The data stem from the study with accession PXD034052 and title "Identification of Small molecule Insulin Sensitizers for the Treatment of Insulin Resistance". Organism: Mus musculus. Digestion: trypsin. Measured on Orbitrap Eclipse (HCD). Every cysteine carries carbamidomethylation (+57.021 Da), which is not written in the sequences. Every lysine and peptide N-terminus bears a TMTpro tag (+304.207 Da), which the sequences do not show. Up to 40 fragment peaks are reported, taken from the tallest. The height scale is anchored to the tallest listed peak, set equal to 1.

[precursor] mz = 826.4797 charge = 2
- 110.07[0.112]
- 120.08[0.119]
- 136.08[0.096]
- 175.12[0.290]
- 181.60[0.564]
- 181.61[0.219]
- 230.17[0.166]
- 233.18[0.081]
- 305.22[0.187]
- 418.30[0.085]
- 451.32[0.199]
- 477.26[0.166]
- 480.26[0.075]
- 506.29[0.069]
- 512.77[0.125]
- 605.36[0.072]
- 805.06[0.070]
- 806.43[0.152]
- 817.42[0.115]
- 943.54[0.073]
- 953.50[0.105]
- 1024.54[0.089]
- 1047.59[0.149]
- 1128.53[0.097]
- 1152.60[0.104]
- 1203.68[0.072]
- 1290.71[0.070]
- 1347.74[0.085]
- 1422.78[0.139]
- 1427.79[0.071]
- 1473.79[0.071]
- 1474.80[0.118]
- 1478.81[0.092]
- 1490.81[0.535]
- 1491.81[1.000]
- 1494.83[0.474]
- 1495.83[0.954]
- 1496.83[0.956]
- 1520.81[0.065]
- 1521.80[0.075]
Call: GSGVSNFAQLIVR, high, 99%
Share of listed intensity explained: 19% | Bonds covered: 9 of 12 | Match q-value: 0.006 | Neutral mass: 1650.945 Da
Annotation:
- 110.07[0.112] (?)
- 120.08[0.119] (immonium F)
- 136.08[0.096] (?)
- 175.12[0.290] (y1)
- 181.60[0.564] (?)
- 181.61[0.219] (?)
- 230.17[0.166] (?)
- 233.18[0.081] (?)
- 305.22[0.187] (whole tag)
- 418.30[0.085] (?)
- 451.32[0.199] (?)
- 477.26[0.166] (?)
- 480.26[0.075] (?)
- 506.29[0.069] (b3)
- 512.77[0.125] (?)
- 605.36[0.072] (b4)
- 805.06[0.070] (?)
- 806.43[0.152] (b6)
- 817.42[0.115] (?)
- 943.54[0.073] (y8-NH3)
- 953.50[0.105] (b7)
- 1024.54[0.089] (b8)
- 1047.59[0.149] (y9)
- 1128.53[0.097] (?)
- 1152.60[0.104] (b9)
- 1203.68[0.072] (y11)
- 1290.71[0.070] (y12)
- 1347.74[0.085] (?)
- 1422.78[0.139] (?)
- 1427.79[0.071] (?)
- 1473.79[0.071] (?)
- 1474.80[0.118] (?)
- 1478.81[0.092] (?)
- 1490.81[0.535] (?)
- 1491.81[1.000] (?)
- 1494.83[0.474] (?)
- 1495.83[0.954] (?)
- 1496.83[0.956] (?)
- 1520.81[0.065] (?)
- 1521.80[0.075] (?)